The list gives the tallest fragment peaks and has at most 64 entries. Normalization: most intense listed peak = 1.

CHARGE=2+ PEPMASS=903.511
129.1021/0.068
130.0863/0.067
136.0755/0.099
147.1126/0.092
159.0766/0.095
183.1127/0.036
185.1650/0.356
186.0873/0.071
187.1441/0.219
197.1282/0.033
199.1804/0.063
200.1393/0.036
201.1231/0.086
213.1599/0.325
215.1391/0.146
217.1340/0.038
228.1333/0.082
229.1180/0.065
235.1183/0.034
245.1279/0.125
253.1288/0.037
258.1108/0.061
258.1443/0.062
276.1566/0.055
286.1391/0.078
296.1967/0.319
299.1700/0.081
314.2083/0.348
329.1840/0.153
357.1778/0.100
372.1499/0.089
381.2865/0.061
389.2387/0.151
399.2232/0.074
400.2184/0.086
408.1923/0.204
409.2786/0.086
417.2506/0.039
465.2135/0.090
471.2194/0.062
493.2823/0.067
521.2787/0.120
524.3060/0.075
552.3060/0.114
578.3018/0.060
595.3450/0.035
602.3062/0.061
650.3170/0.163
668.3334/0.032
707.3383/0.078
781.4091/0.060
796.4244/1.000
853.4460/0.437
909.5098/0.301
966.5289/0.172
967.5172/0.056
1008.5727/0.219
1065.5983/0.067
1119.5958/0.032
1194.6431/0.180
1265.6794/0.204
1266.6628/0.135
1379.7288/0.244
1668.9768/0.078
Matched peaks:
- 796.4244: y6
- 185.1650: a2
- 314.2083: b3
- 213.1599: b2
- 296.1967: b3-H2O
- 909.5098: y7
- 1379.7288: y11
- 187.1441: internal TL-CO
- 1008.5727: y8
- 408.1923: internal PFY
- 1265.6794: y10
- 1194.6431: y9
- 650.3170: internal PFYLE
- 329.1840: internal TLN
- 389.2387: y3
- 215.1391: internal TL
- 245.1279: internal PF
- 521.2787: internal IPFY
- 552.3060: y4
- 357.1778: internal AE[Carbamidomethyl]V
- 136.0755: imm(Y)
- 147.1126: y1
- 372.1499: internal NAE[Carbamidomethyl]
- 409.2786: b4-H2O
- 201.1231: internal VT
- 400.2184: internal TLNA
- 228.1333: internal LN
- 299.1700: internal LNA
- 286.1391: internal E[Carbamidomethyl]V
- 524.3060: b5-NH3
- 399.2232: internal E[Carbamidomethyl]VI
- 186.0873: internal NA
- 129.1021: y1-H2O
- 130.0863: y1-NH3
- 471.2194: internal NAE[Carbamidomethyl]V
- 258.1443: y2-H2O
- 258.1108: internal AE[Carbamidomethyl]
- 781.4091: b7-NH3
- 276.1566: y2
- 217.1340: internal PF-CO
- 183.1127: internal VT-H2O
- 200.1393: internal LN-CO
- 595.3450: b6-NH3
- 197.1282: internal TL-H2O
Likeliest peptide: LVTLNAE[Carbamidomethyl]VIPFYLEK, 75%

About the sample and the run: In terms of species, the sample is from Drosophila melanogaster. Recorded for this sample: material: flight muscle. The protease here was trypsin. Setup: Q Exactive HF, HCD.